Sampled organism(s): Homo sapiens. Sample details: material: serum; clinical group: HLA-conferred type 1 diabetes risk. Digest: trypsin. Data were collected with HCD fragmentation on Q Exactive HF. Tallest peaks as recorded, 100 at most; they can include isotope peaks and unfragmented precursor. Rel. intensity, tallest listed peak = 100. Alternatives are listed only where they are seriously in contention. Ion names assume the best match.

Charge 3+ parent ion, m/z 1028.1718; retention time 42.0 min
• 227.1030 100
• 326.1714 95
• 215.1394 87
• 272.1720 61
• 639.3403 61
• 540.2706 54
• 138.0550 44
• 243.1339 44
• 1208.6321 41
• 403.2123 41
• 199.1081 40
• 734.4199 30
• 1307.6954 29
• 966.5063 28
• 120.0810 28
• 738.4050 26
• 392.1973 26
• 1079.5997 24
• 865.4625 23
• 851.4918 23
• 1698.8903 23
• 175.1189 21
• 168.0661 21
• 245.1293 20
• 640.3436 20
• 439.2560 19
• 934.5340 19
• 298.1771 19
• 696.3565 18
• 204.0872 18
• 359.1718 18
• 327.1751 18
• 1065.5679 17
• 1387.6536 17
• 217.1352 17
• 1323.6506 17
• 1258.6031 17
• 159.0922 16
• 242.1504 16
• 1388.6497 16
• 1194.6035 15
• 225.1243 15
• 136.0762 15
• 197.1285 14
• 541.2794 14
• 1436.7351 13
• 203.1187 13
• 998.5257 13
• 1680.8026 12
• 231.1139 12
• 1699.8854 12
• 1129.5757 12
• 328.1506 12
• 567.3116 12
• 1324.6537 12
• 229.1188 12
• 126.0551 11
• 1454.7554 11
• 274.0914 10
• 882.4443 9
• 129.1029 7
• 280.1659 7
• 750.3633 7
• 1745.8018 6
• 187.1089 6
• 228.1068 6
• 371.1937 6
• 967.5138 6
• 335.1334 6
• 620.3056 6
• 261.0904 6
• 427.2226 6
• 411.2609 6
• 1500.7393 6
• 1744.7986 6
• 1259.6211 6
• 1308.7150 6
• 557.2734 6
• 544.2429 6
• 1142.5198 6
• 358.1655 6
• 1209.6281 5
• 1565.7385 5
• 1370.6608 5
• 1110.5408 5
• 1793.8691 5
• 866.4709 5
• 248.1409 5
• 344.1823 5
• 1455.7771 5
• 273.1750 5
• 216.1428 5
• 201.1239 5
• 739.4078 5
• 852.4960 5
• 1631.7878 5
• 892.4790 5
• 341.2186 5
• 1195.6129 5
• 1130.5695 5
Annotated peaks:
y1 +R: 175.12
y2 +P: 272.17
y3 +M: 403.21
y4 +H: 540.27
y5 +V: 639.34
y6 +V: 738.41
y7 +L: 851.49
y8 +M[+15.9949]: 998.53
y9 +M: 1129.58
y10 +E: 1258.60
y11 +E: 1387.65
y12 +L: 1500.74
y14 +DE: 1744.80
b2 +EL: 243.13
b3 +T: 344.18
y8-CH4SO: 934.53
y9-CH4SO: 1065.57
y11-CH4SO: 1323.65
y12-CH4SO: 1436.74
y14-CH4SO: 1680.80
y18-NH3(2+): 1142.52
b2-H2O: 225.12
b3-H2O: 326.17
b8-H2O: 892.48
b13-NH3: 1565.74
a2: 215.14
internal TPE: 328.15
internal VLQ: 341.22
internal LQE: 371.19
internal PEVL: 439.26
internal EWLD: 544.24
internal LQEW: 557.27
internal PEVLQ: 567.31
internal PEVLQE: 696.36
immonium W: 159.09
a2 iso1: 216.14
y2 iso1: 273.18
b3-H2O iso1: 327.18
y5 iso1: 640.34
y6 iso1: 739.41
y7 iso1: 852.50
y9 iso1: 1130.57
y11-CH4SO iso1: 1324.65
y11 iso1: 1388.65
y14 iso1: 1745.80
Possible sequences:
1. ELTPEVLQEWLDELEEMM[+15.9949]LVVHMPR (0.95)
Modified residues: oxidation on M18; Molecular formula: C136H216N32O43S3; Precursor mass error: +2.4 ppm; Cleavages seen: 15 of 24; Protein match: Antithrombin-III (SERPINC1, P01008); Location: 330-354; Species: Homo sapiens; Neutral mass: 3081.494 Da